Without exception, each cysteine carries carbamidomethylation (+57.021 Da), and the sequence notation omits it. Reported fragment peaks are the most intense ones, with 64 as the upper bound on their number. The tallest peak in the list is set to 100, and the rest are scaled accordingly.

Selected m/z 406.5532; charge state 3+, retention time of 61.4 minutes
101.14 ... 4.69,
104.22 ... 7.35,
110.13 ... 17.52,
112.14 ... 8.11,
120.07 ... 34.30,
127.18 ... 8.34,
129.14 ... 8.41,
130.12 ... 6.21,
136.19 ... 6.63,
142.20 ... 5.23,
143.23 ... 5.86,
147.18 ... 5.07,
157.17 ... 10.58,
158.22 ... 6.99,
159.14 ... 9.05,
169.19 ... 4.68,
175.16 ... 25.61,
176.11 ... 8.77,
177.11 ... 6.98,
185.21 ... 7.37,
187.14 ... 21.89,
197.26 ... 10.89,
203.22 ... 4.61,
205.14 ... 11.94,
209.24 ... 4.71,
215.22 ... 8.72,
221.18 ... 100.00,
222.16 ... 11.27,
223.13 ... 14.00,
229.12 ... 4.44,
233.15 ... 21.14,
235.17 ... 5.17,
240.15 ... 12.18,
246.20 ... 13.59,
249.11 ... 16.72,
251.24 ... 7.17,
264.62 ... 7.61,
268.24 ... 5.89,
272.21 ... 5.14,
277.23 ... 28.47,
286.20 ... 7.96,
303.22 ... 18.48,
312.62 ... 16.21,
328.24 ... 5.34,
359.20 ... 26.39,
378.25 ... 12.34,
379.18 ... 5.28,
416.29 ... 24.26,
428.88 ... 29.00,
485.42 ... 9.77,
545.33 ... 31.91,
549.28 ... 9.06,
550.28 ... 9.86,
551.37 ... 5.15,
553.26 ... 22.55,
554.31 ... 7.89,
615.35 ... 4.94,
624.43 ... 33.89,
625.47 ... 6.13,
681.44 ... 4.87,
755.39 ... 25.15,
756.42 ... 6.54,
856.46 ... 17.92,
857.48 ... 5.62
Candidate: TFITMAHLGAR (high, 99%)
Modified residues: none | Molecular formula: C54H88N16O14S | Theoretical neutral mass: 1216.6387 Da | Error: -0.7 ppm | Share of listed intensity explained: 57% | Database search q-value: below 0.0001 | Observed mass: 1216.638 Da
Peak identities: 175.16: y1; 246.20: y2; 303.22: y3; 416.29: y4; 553.26: y5; 277.23: y5^2; 624.43: y6; 312.62: y6^2; 755.39: y7; 378.25: y7^2; 856.46: y8; 428.88: y8^2; 485.42: y9^2; 249.11: b2; 157.17: y1-H2O; 229.12: y2-NH3; 221.18: a2; 104.22: imm. M; 110.13: imm. H; 120.07: imm. F; 554.31: y5 isotope; 625.47: y6 isotope; 756.42: y7 isotope; 857.48: y8 isotope

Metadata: Sampled organism(s): Salmonella phage SPN3US. Sample conditions: material: cells; medium: M9CA medium with glucose. Proteins were cut into peptides with trypsin. Instrument of acquisition: Orbitrap Fusion Lumos. Fragment tolerance: 0.5 m/z.